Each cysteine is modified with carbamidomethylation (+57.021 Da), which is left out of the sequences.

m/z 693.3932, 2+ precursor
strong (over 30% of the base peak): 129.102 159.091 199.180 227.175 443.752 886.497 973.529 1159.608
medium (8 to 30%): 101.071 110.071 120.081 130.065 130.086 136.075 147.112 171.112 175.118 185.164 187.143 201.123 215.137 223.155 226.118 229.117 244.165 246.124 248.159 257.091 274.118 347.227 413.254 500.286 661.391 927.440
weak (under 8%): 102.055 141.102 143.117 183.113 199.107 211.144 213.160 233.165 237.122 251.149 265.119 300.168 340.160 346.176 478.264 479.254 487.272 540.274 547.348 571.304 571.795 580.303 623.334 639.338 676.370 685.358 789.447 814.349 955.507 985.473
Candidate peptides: {"LLWSPQNTVVTK": "99%"}
PTMs: none
Elemental formula: C64H104N16O18
Calculated mass: 1384.7715 Da
Bond coverage: 9 of 11
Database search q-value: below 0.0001
Precursor neutral mass: 1384.772 Da
Fragment ions: 159.091 immonium W; 886.497 y8; 199.180 a2; 443.752 y8^2+; 973.529 y9; 129.102 y1-H2O; 227.175 b2; 1159.608 y10; 147.112 y1; 201.123 internal-TV; 130.086 y1-NH3; 274.118 internal-WS; 500.286 b4; 248.159 y2; 226.118 internal-PQ; 101.071 immonium Q; 347.227 y3; 413.254 b3; 246.124 internal-WS-CO; 661.391 y6; 540.274 internal-PQNTV; 300.168 internal-LW; 789.447 y7; 580.303 y10^2+; 478.264 y9-H2O^2+; 183.113 internal-TV-H2O; 571.795 y10-NH3^2+; 340.160 internal-PQN; 571.304 y10-H2O^2+; 955.507 y9-H2O; 487.272 y9^2+; 547.348 y5

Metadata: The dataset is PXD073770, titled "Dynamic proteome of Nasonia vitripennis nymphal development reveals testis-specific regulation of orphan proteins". The material is from Nasonia vitripennis. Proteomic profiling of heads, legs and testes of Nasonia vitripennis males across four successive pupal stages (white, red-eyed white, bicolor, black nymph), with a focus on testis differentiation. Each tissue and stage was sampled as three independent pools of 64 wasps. Peptides were generated by digestion with trypsin. Note that the instrument was Q Exactive HF.